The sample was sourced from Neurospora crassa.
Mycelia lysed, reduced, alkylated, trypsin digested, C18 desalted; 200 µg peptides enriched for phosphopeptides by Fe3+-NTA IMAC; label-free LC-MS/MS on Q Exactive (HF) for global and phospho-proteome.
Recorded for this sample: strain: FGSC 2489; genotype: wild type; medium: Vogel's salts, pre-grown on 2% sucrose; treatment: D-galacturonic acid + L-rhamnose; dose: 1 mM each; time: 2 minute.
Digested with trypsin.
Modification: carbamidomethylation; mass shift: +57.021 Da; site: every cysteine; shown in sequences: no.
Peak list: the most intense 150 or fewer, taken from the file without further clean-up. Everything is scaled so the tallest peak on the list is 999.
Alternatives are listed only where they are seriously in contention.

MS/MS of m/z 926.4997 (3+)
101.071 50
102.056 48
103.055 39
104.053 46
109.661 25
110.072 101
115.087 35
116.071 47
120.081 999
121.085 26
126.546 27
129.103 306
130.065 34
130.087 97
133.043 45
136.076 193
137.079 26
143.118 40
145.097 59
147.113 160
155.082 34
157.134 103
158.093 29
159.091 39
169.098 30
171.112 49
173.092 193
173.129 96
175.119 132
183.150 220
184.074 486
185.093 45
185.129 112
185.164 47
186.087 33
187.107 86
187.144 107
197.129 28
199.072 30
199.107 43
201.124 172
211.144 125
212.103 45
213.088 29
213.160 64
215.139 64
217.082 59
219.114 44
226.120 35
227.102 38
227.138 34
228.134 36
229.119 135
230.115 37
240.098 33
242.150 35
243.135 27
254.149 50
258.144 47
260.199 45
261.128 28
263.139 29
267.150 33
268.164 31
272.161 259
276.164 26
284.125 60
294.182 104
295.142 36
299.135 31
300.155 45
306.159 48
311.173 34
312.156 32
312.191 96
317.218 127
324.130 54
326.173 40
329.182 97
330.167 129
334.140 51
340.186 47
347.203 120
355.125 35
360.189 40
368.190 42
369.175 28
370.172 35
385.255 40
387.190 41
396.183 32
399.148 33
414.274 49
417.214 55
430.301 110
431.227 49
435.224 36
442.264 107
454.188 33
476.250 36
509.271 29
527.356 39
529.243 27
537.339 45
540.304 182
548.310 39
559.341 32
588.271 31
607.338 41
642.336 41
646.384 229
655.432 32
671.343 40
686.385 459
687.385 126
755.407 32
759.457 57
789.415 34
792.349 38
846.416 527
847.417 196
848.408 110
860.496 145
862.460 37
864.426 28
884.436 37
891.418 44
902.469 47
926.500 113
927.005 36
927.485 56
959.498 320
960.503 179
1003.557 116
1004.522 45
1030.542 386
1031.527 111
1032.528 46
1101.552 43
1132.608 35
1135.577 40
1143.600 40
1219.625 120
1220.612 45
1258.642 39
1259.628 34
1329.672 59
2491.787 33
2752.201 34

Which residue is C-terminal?
That is lysine (K).

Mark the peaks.
147.113 (y1 +K); 260.199 (y2 +L); 317.218 (y3 +G); 430.301 (y4 +L); 559.341 (y5 +E); 646.384 (y6 +S); 759.457 (y7 +I); 860.496 (y8 +T); 1003.557 (y9 +E(me)); 1132.608 (y10 +E); 1219.625 (y11 +S); 185.129 (b2 +LA); 272.161 (b3 +S); 329.182 (b4 +G); 442.264 (b5 +L); 129.103 (y1-H2O); 130.087 (y1-NH3); 254.149 (b3-H2O); 311.173 (b4-H2O); 537.339 (b6-H2O); 902.469 (b9-H2O); 157.134 (a2); 414.274 (a5); 926.500 (p^3); 258.144 (internal SGL); 294.182 (internal PIT-H2O); 300.155 (internal ELG); 312.156 (internal TLD-H2O); 312.191 (internal PIT); 330.167 (internal TLD); 387.190 (internal SELG); 540.304 (internal PITLD); 102.056 (E immonium); 104.053 (M immonium); 120.081 (F immonium); 121.085 (F immonium M+1)

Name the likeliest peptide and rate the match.
LASGLLFSMPITLDVSEE(me)TISELGLK
Reliability: 0.85
Close rivals: LASGLLFSMPITLDVSE(me)ETISELGLK [0.05]
These differ only in where the modification sits.

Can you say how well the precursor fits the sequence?
The deviation from the calculated m/z of 926.5013 is -1.7 ppm.

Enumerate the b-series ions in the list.
b2, b3, b4 and b5.